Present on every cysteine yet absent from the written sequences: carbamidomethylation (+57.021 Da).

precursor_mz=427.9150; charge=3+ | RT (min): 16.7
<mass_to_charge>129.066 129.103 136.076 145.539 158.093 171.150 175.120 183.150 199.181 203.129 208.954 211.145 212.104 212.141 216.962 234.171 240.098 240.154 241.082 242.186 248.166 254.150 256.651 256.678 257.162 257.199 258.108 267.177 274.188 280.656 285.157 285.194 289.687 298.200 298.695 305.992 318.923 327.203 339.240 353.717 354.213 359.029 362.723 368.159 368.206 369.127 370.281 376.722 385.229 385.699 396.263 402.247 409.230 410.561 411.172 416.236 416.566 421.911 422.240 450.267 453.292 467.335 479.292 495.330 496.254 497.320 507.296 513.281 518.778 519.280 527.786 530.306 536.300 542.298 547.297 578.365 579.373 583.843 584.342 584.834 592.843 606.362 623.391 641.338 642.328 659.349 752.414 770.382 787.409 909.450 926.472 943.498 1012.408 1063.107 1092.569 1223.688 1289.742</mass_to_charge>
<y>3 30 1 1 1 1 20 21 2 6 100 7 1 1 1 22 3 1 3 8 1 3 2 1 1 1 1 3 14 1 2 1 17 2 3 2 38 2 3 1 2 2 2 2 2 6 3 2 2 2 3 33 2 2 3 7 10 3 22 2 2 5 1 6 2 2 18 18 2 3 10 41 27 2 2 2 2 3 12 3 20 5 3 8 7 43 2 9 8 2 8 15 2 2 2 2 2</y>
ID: PLKGVQEQQVR (99%)
Modified residues: none
Calculated monoisotopic mass: 1280.7201 Da
Precursor error: +2.4 ppm
Share of listed intensity explained: 52%
Observed mass: 1280.723 Da
Residues whose order the peaks leave open: none
Explained peaks: y(1)-NH3 (158.093); y(1) (175.120); a(2) (183.150); b(2) (211.145); int(QE-H2O) (240.098); int(LK) (242.186); b(5)++ (248.166); y(2)-NH3 (257.162); int(QE) (258.108); y(2) (274.188); int(GVQ) (285.157); int(KGV) (285.194); b(3) (339.240); b(7)-NH3++ (368.206); b(7)++ (376.722); b(4) (396.263); y(3) (402.247); precursor-H2O+++ (421.911); precursor-NH3+++ (422.240); a(5) (467.335); b(5) (495.330); y(4)-NH3 (513.281); y(9)-NH3++ (527.786); y(4) (530.306); y(9)++ (536.300); y(10)-H2O++ (583.843); y(10)++ (592.843); b(6)-NH3 (606.362); b(6) (623.391); y(5)-H2O (641.338); y(5)-NH3 (642.328); y(5) (659.349); y(6)-NH3 (770.382); y(6) (787.409); y(8)-NH3 (926.472); y(8) (943.498)

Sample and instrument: This sample is of Homo sapiens origin. Fragmentation by HCD.